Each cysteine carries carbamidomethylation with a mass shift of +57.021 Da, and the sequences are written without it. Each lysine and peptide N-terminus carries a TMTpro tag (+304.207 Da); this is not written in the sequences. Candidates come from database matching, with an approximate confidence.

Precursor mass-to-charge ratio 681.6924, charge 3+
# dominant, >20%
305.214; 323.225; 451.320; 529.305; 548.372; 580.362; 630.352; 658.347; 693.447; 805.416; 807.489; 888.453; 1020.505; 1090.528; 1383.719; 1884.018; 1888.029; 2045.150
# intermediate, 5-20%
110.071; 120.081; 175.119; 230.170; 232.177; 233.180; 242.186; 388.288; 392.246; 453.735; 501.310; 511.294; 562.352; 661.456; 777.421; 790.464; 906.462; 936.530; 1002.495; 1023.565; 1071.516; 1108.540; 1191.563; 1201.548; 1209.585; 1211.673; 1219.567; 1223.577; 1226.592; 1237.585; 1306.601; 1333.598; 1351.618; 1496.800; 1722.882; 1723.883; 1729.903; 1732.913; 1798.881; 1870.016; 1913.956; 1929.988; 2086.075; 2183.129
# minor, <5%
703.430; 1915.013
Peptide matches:
1) SHEFTNSENLEK: 99%
PTMs: only the fixed ones; Chemical formula: C76[13C]14H141N19[15N]4O30; Cleavages seen: 11 of 11; Protein's organism: Rattus norvegicus; Stretches of unproven order: none
Interpreted peaks: imm. H 110.071; imm. F 120.081; intact tag 305.214; b1 392.246; y1 451.320; b5(2+) 453.735; a2 501.310; b2-18 511.294; b2 529.305; y2-18 562.352; y2 580.362; a3 630.352; b3 658.347; y3 693.447; a4 777.421; y4-17 790.464; b4 805.416; y4 807.489; b5-18 888.453; b5 906.462; y5 936.530; b6-18 1002.495; b6 1020.505; y6 1023.565; b9-17 1333.598

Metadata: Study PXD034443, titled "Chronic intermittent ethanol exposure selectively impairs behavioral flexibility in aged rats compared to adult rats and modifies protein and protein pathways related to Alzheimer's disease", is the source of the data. Sampled organism(s): Rattus norvegicus. Recorded for this sample: material: hippocampus; time: aged (70 weeks old at start); tmt mix: ethanol gavage and water gavage rats; fraction: 17. Digestion of the proteins employed trypsin. Acquisition instrument: Q Exactive HF.